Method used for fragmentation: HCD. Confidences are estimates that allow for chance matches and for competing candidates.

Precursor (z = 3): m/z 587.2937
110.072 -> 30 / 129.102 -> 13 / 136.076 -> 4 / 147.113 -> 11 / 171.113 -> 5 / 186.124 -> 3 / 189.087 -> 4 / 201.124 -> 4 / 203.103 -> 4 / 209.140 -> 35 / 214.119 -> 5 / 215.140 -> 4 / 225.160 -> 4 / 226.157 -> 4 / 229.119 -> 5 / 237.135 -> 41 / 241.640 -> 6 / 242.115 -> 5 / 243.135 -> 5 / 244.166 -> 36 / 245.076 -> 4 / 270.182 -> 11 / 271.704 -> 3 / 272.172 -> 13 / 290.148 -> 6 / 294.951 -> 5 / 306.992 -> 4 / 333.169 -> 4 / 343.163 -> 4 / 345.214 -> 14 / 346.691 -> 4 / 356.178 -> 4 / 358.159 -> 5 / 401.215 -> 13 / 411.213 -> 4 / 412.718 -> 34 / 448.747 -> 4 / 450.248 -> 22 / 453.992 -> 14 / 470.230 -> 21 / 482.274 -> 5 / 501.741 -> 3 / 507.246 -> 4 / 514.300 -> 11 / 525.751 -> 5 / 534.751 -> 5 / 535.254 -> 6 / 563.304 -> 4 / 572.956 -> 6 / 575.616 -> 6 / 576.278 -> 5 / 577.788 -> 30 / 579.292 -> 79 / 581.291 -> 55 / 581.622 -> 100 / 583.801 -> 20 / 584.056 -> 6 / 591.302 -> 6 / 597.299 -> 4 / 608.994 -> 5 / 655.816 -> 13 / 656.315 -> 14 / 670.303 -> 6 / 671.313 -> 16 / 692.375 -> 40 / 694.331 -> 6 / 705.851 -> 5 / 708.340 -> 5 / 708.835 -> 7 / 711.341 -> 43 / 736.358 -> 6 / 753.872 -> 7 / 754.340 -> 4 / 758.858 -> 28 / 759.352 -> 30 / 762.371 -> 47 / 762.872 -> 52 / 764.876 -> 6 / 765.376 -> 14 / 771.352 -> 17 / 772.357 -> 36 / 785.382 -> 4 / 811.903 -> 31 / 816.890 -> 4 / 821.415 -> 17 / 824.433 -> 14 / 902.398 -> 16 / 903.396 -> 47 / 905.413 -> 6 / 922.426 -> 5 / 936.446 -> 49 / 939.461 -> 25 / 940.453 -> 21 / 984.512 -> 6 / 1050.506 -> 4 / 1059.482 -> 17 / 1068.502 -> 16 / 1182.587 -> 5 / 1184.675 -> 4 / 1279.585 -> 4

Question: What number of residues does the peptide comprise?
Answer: The peptide is 15 residues long.

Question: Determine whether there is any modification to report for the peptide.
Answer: None.

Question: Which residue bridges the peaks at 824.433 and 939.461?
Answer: Gap of 115.028 observed, consistent with residue mass 115.027 for aspartate (D).

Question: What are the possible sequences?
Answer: HVNVEIEDINDHTPK (very strong, 99%)

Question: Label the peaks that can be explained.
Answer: imm. H 110.07 | y1-18 129.10 | y1 147.11 | internal-VN-28 186.12 | internal-VE-28 201.12 | a2 209.14 | internal-VN 214.12 | internal-EI-28 215.14 | y2-18 226.16 | internal-VE 229.12 | b2 237.14 | y4^2 241.64 | internal-EI 243.14 | y2 244.17 | internal-ED 245.08 | b5^2 290.15 | b3-18 333.17 | internal-NVE 343.16 | y3 345.21 | b6^2 346.69 | y6^2 356.18 | internal-IED 358.16 | b7^2 411.21 | y7^2 412.72 | b4 450.25 | y8^2 470.23 | y4 482.27 | y9-18^2 525.75 | y9^2 534.75 | y9^2 13C 535.25 | b5 579.29 | parent-18^3 581.29 | parent-17^3 581.62 | y10^2 591.30 | y5 597.30 | y11^2 655.82 | y11^2 13C 656.32 | b6 692.38 | b12^2 708.34 | b12^2 13C 708.84 | y6 711.34 | b13^2 758.86 | y13^2 762.37 | y13^2 13C 762.87 | y14^2 811.90 | b7 821.42 | y7 824.43 | y8-17 922.43 | b8 936.45 | y8 939.46 | y9 1068.50

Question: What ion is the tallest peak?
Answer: m/z 581.622 is labelled parent-17^3, which refers to the whole peptide after loss of ammonia.

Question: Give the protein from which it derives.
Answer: Protocadherin gamma-B4 (PCDHGB4, Q9UN71), residues 118 to 132; number of other genes with the same peptide: 1.